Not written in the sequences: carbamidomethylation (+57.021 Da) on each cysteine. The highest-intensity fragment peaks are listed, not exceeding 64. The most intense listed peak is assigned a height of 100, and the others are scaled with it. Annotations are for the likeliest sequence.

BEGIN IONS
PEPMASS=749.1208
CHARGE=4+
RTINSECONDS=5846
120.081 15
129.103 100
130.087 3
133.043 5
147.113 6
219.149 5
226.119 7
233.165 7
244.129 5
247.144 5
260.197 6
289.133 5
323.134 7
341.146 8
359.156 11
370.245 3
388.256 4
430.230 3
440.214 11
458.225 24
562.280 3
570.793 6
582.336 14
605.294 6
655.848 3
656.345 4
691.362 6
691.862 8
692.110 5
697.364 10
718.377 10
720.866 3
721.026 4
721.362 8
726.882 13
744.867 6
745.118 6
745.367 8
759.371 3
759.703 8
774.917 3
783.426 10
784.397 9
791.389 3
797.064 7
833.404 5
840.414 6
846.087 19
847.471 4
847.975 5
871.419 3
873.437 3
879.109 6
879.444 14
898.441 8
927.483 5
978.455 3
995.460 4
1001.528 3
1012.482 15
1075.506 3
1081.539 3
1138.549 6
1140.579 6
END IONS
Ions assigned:
y1 +K: 147.11
y2 +L: 260.20
y3 +Q: 388.26
y5 +GH: 582.34
y6 +N(deam): 697.36
y7 +S: 784.40
y8 +N: 898.44
y9 +N: 1012.48
y10 +K: 1140.58
y10²⁺: 570.79
y12²⁺ +GI: 655.85
y13²⁺ +A: 691.36
y14²⁺ +A: 726.88
y15²⁺ +I: 783.43
y16²⁺ +K: 847.47
y17²⁺ +C: 927.48
y19³⁺ +CF: 721.03
y20²⁺ +D: 1138.55
y20³⁺: 759.37
y21³⁺ +L: 797.06
y22³⁺ +F: 846.09
y23³⁺ +V: 879.11
b3 +DDK: 359.16
b4 +V: 458.23
b5 +F: 605.29
b6 +L: 718.38
b7 +D: 833.40
y1-H2O: 129.10
y1-NH3: 130.09
y3-H2O: 370.25
y9-NH3: 995.46
y10-NH3²⁺: 562.28
y15-NH3²⁺: 774.92
b3-H2O: 341.15
b4-H2O: 440.21
a4: 430.23
p-NH3⁴⁺: 744.87
int(VF-CO): 219.15
int(DK): 244.13
int(VF): 247.14
int(CK): 289.13
immonium F: 120.08
immonium C(cam): 133.04
y12²⁺ iso1: 656.35
y13²⁺ iso1: 691.86
y19³⁺ iso1: 721.36
p-NH3⁴⁺ iso1: 745.12
p-NH3⁴⁺ iso2: 745.37
y16²⁺ iso1: 847.98
y23³⁺ iso1: 879.44
Proposed sequence: DDKVFLDCFCKIAAGIKNNSN(deam)GHQLK
Confidence: firm, 98%
PTMs: deamidation on N21
Theoretical neutral mass: 2992.4535 Da
Precursor mass error: +0.2 ppm
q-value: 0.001
Measured neutral mass: 2992.454 Da
Order not shown by the fragments: D1-K3, C8-F9, G15-I16, G22-H23

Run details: Digestion was done with Asp-N. Which instrument and fragmentation? Orbitrap Exploris 480 and HCD.